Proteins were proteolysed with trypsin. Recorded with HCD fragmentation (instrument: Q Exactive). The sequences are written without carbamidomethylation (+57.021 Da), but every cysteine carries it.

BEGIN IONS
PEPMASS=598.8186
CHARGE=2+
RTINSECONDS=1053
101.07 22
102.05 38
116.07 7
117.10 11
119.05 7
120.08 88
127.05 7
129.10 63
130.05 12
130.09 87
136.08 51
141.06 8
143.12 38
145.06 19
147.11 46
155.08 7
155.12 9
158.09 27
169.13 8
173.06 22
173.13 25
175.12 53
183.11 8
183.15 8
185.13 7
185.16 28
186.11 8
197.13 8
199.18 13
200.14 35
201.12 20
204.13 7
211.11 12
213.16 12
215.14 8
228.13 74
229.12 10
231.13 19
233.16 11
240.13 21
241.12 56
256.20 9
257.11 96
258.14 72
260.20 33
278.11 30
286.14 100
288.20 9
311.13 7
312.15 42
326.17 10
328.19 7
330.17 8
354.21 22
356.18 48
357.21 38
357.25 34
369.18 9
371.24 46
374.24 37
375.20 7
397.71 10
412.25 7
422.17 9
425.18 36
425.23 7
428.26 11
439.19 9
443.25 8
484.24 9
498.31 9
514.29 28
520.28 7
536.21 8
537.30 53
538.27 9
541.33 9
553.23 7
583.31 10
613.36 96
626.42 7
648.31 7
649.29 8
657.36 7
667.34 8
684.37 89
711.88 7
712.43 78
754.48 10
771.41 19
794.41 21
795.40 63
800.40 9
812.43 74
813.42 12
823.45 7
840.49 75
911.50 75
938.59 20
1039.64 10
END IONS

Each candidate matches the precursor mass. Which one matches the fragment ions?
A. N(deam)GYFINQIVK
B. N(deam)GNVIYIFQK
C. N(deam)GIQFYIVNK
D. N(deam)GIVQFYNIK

The answer is D, N(deam)GIVQFYNIK.

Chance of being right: 0.98
Interpreted peaks: b3 at 286.14, y5 at 684.37, immonium F at 120.08, y1-NH3 at 130.09, y7 at 911.50, y6 at 812.43, a3 at 258.14, y1-H2O at 129.10, y6-NH3 at 795.40, y4 at 537.30, immonium Y at 136.08, y1 at 147.11, y3-NH3 at 357.21, y3 at 374.24, internal-FYN at 425.18, y2 at 260.20, b2 at 173.06, immonium Q at 101.07, a2 at 145.06, internal-VQFY at 538.27, y5-NH3 at 667.34, y4-NH3 at 520.28